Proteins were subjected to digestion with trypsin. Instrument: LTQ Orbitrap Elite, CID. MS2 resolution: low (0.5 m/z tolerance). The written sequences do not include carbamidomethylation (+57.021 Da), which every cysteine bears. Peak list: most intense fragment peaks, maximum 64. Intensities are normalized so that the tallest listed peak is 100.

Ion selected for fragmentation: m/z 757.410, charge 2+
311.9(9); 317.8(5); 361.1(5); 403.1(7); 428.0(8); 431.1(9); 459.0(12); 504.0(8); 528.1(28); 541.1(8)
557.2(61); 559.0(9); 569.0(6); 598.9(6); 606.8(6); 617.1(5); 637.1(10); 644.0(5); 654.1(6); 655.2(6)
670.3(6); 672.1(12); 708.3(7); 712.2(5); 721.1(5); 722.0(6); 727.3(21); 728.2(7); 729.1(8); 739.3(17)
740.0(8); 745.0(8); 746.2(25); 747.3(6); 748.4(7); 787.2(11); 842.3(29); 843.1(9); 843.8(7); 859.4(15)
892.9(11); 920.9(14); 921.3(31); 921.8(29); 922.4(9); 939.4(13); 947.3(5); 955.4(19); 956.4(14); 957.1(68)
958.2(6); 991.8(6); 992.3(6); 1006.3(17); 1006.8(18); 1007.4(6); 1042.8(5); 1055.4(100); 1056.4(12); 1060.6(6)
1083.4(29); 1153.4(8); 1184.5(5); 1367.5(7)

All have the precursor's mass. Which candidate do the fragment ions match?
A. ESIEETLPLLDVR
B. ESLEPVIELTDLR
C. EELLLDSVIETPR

Answer: B (ESLEPVIELTDLR). b and y ions matched in the spectrum: 5 for A, 11 for B and 1 for C.

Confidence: 99%
Annotation: 311.9 b3-H2O | 403.1 y3 | 431.1 a4 | 459.0 b4 | 504.0 y4 | 528.1 a5 or y9++ | 617.1 y5 | 637.1 b6-H2O | 655.2 b6 | 729.1 y6-NH3 | 746.2 y6 | 747.3 y6 isotope | 748.4 precursor-H2O++ | 842.3 y7-NH3 | 859.4 y7 | 992.3 b9-H2O | 1055.4 y9 | 1056.4 y9 isotope | 1083.4 a10 | 1184.5 y10 | 1367.5 y12-NH3